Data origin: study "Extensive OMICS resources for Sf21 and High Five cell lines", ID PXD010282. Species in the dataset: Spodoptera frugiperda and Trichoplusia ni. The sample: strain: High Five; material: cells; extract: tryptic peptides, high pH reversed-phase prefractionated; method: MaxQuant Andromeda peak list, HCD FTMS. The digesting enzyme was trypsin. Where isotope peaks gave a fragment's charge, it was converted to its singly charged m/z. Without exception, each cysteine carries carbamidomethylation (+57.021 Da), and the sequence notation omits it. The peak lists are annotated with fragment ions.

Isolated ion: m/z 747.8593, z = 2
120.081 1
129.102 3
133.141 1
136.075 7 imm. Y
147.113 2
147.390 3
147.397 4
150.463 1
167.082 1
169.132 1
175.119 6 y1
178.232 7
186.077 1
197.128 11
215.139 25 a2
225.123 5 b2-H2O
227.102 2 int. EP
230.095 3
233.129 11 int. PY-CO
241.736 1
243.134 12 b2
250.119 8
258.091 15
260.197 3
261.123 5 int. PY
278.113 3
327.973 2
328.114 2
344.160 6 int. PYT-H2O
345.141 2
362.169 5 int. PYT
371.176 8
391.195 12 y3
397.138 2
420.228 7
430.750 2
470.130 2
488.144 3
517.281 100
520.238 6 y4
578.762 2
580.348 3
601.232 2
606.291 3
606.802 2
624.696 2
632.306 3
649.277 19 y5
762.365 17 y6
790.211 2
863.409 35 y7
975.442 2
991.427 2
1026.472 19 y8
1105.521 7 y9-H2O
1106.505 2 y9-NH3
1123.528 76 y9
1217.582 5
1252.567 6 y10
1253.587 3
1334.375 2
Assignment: ELEPYTIEESER
Estimated confidence: highly likely, 90%
Molecular formula: C64H99N15O26; Mass error: +10.3 ppm; Matched intensity: 55%; Bonds covered: 9 of 11; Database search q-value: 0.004; Measured neutral mass: 1493.704 Da; Order not shown by the fragments: E1-L2, S10-E11